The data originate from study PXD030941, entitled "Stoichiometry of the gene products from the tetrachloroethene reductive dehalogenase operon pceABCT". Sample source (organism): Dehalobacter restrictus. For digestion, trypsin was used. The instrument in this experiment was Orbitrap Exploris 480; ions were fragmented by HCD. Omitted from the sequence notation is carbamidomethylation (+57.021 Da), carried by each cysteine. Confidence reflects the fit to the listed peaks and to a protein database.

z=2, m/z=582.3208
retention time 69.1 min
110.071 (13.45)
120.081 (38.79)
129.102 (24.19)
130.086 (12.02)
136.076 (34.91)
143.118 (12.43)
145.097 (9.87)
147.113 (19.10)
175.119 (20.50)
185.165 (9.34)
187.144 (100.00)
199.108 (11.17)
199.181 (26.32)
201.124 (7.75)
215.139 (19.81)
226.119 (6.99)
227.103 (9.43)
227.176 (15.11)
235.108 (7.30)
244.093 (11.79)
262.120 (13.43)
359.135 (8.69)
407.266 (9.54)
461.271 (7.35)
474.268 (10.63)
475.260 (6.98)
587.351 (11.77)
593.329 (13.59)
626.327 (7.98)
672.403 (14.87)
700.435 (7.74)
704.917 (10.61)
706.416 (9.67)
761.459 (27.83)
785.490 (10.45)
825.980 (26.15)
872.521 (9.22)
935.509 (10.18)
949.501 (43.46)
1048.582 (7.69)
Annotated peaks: a2 187.144 | y8 949.501 | imm(F) 120.081 | y1-H2O 129.102 | b2 215.139 | y1 147.113 | y5 593.329 | y1-NH3 130.086 | int DQ 244.093 | y6 706.416 | y3 407.266 | y8(2+) 475.260
Interpretation: TIDQLADFLK, probability 99%
Modifications: none
Calculated monoisotopic mass: 1162.6234 Da
Error: +3.1 ppm
Share of listed intensity explained: 46%
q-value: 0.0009
Protein match: Proline--tRNA ligase (proS, A0A857DHM5)
Residues the ladder does not order: T1-I2, D3-Q4, A6-D7, F8-L9